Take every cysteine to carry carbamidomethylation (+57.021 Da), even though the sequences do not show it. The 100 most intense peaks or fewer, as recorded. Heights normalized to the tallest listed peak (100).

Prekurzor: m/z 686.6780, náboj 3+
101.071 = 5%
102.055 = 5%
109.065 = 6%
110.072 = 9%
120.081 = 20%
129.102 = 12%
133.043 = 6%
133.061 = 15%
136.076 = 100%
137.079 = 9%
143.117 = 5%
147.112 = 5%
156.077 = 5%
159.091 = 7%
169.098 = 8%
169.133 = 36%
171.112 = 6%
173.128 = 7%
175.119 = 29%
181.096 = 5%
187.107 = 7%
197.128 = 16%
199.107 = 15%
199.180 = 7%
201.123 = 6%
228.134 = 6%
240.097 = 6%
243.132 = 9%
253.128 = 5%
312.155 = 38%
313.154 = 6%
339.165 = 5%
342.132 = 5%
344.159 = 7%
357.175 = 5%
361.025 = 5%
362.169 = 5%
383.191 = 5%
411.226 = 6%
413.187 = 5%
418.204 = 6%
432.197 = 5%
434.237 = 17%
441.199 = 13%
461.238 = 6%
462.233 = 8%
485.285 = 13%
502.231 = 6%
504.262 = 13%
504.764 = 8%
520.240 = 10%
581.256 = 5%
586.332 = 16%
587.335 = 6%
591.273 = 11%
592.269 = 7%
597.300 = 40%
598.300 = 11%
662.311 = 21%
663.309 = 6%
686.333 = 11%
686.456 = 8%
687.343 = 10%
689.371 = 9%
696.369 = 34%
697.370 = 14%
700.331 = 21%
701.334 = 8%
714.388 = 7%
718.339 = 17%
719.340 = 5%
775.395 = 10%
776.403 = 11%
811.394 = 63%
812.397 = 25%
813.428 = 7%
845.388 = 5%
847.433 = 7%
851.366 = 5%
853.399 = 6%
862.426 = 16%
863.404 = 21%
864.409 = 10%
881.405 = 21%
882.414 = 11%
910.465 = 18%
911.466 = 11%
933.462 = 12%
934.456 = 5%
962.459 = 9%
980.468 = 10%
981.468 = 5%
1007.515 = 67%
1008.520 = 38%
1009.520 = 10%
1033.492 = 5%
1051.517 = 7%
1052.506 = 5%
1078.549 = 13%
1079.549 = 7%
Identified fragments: 136.08 (imm. Y), 1007.52 (y9), 811.39 (y7), 597.30 (y5), 312.16 (PVD internal), 1008.52 (y9 13C), 169.13 (PV-CO internal), 696.37 (y6), 175.12 (y1), 812.40 (y7 13C), 863.40 (b8-H2O), 700.33 (b7-H2O), 881.41 (b8), 910.47 (y8), 434.24 (y4), 718.34 (b7), 197.13 (PV internal), 199.11 (PT internal), 697.37 (y6 13C), 1078.55 (y10), 504.26 (y9++), 911.47 (y8 13C), 598.30 (y5 13C), 882.41 (b8 13C), 864.41 (b8-H2O 13C), 1009.52 (y9 13C2), 980.47 (b9), 520.24 (b5), 137.08 (imm. Y 13C), 962.46 (b9-H2O), 169.10 (AP internal), 504.76 (y9++ 13C), 701.33 (b7-H2O 13C), 1051.52 (b10), 1079.55 (y10 13C), 344.16 (b3-H2O), 171.11 (VA internal), 411.23 (PVDV internal), 461.24 (PTYV internal), 502.23 (b5-H2O), 1033.49 (b10-H2O), 181.10 (PT-H2O internal), 357.18 (PTGT internal), 719.34 (b7 13C), 143.12 (VA-CO internal), 362.17 (b3), 383.19 (APVD internal), 981.47 (b9 13C)
Suggested sequence: YPTGTPTYVAPVDVYSTAR
Conf.: 0.99
Molecular formula: C94H140N22O30 | Calculated mass: 2057.0106 Da | Precursor error: +0.8 ppm | Share of listed intensity explained: 67% | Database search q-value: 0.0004 | Observed mass: 2057.012 Da

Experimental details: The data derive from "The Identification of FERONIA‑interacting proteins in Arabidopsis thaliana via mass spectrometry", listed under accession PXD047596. Source organism: Arabidopsis thaliana. Enzyme used for proteolysis: trypsin. Precursors were fragmented using HCD; instrument: Q Exactive HF-X.